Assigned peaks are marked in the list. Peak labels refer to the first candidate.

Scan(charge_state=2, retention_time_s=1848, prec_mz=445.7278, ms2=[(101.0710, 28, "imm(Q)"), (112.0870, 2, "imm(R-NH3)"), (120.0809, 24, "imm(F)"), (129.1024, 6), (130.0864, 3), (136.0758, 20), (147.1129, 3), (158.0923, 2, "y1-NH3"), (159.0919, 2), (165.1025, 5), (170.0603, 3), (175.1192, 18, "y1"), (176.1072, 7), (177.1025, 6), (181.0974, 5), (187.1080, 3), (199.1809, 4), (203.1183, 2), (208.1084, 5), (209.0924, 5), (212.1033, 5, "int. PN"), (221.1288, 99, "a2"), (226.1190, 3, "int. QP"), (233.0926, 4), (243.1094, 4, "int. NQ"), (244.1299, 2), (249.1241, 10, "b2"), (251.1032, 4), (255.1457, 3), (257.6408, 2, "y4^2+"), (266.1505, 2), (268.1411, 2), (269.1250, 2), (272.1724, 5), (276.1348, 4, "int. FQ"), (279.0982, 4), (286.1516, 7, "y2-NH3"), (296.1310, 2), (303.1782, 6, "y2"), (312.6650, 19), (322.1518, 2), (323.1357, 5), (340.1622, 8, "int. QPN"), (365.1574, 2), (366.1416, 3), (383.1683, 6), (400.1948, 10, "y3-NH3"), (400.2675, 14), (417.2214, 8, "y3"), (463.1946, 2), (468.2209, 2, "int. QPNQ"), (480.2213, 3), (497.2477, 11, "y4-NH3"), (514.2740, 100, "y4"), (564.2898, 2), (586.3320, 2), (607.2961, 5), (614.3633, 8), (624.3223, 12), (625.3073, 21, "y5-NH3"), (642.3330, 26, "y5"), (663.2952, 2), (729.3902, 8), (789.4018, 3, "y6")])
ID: TFQPNQR (prob. 0.99)
PTMs: none
Elemental formula: C38H59N13O12
Monoisotopic mass: 889.4406 Da
Share of listed intensity explained: 67%
Backbone bonds with an ion: 6 of 6
From protein: Large ribosomal subunit protein bL34 (rpmH, P68997)
Species: Fusobacterium nucleatum
Observed mass: 889.441 Da
Order not fixed by the main ion series: none

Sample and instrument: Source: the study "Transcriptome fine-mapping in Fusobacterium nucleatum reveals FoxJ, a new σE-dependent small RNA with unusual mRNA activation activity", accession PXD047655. Species sampled: Fusobacterium nucleatum subsp. nucleatum ATCC 23726. Sample details: strain: ATCC 23726; material: cells; genome: NZ_CP028109.1. The sample was digested using trypsin. Note that the data were acquired on Orbitrap Fusion with HCD fragmentation.